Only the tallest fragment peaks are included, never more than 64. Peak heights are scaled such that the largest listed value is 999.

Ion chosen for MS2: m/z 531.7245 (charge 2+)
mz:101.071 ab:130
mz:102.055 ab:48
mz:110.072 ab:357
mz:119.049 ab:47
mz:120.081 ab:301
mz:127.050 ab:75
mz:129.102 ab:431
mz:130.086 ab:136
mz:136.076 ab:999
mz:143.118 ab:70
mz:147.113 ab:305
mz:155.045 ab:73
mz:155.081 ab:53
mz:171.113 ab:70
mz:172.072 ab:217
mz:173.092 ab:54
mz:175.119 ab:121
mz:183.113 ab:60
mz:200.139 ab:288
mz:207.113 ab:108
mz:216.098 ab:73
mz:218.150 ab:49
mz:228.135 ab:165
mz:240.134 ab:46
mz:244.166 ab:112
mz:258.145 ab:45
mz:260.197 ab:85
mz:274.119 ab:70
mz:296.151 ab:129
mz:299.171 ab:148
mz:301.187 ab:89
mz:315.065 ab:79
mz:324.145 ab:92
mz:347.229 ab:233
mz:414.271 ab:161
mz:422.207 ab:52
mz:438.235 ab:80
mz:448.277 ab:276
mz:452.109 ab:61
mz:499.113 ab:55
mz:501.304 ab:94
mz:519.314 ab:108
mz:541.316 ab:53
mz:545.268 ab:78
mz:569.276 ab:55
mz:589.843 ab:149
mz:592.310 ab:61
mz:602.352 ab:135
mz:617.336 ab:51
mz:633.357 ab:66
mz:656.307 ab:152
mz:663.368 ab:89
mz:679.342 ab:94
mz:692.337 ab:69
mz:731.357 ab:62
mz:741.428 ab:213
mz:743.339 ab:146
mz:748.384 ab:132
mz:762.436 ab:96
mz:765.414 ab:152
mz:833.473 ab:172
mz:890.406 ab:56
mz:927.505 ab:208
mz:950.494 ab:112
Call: YC[Trioxidation]DNATSLK
Confidence: 90%
Mods: trioxidation on C2 | Theoretical neutral mass: 1061.4335 Da | Precursor mass error: +0.9 ppm | Backbone bonds with an ion: 7 of 8 | From protein: NADPH oxidase 2 (Cybb, Q61093) | Position in protein: 427-435 | Protein's organism: Mus musculus | Order not shown by the fragments: Y1-C2
Matched peaks: y1-H2O (129.102) | y1-NH3 (130.086) | Y immonium (136.076) | y1 (147.113) | y2 (260.197) | b2 (315.065) | y3 (347.229) | y4 (448.277) | internal C[Trioxidation]DNA (452.109) | y5-H2O (501.304) | y5 (519.314) | y6 (633.357) | y7-NH3 (731.357) | y7 (748.384)

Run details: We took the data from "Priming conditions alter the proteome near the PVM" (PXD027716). Sample origin: Mus musculus. The sample: strain: T. gondii ME49 expressing GFP and luciferase; material: bone marrow-derived dendritic cells; treatment: Toxoplasma gondii infection; time: 2 h post-infection. The peptides come from proteins digested with trypsin. The instrument in this experiment was Q Exactive HF; ions were fragmented by HCD.